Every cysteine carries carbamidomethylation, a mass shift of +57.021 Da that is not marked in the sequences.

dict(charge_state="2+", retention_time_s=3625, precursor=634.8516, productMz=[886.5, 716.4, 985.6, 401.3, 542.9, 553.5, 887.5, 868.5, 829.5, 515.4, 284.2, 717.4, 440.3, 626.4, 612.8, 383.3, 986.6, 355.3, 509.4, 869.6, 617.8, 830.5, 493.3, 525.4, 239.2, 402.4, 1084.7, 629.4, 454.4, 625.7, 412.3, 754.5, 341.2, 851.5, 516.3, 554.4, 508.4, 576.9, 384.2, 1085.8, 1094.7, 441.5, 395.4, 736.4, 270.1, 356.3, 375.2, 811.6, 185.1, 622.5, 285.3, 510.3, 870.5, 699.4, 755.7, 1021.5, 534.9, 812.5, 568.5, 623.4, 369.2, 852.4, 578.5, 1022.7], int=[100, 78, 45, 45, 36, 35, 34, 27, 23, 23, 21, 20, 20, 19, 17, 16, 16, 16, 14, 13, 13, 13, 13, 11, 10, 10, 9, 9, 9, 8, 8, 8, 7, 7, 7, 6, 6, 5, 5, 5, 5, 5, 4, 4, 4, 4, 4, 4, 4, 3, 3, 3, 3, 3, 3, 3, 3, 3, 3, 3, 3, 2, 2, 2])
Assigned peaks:
  401.3 y3 +PER
  515.4 y4 +N
  629.4 y5 +N
  716.4 y6 +S
  829.5 y7 +L
  886.5 y8 +G
  985.6 y9 +V
  493.3 y9^2
  1084.7 y10 +V
  542.9 y10^2
  578.5 y11^2 +A
  185.1 b2 +IA
  284.2 b3 +V
  383.3 b4 +V
  440.3 b5 +G
  553.5 b6 +L
  754.5 b8 +SN
  868.5 b9 +N
  1094.7 b11 +PE
  699.4 y6-NH3
  811.6 y7-H2O
  622.5 b7-H2O
  736.4 b8-H2O
  851.5 b9-NH3
  355.3 a4
  412.3 a5
  525.4 a6
  625.7 parent-H2O^2
  402.4 y3 iso1
  441.5 b5 iso1
  516.3 y4 iso1
  554.4 b6 iso1
  717.4 y6 iso1
  830.5 y7 iso1
  852.4 b9-NH3 iso1
  869.6 b9 iso1
  887.5 y8 iso1
  986.6 y9 iso1
  1085.8 y10 iso1
Proposed sequence: IAVVGLSNNPER
How sure: near certain
Theoretical neutral mass: 1267.6884 Da
Mass error: +0.2 ppm
Cleavages seen: 10 of 11
Protein match: Putative CoA-binding protein (HNR31_002616, A0A7V9Z851)
Residues: 21-32
Organism: Thermaerobacillus caldiproteolyticus
Neutral mass: 1267.689 Da
Order taken from the database: P10-E11

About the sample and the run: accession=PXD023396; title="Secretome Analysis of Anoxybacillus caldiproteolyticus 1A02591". The sample was sourced from Thermaerobacillus caldiproteolyticus. Experimental condition: strain: 1A02591; material: culture supernatant (secretome); medium: casein medium (0.3% casein, 0.2% yeast extract, artificial seawater, pH 7.5); time: 12 h growth at 55°C; extract: TCA/acetone precipitated proteins, trypsin digest; genome: JAEILW000000000. Digest: trypsin. Acquisition details: instrument LTQ Orbitrap Elite, fragmentation CID. Fragments were measured at unit resolution, so match them within 0.5 m/z.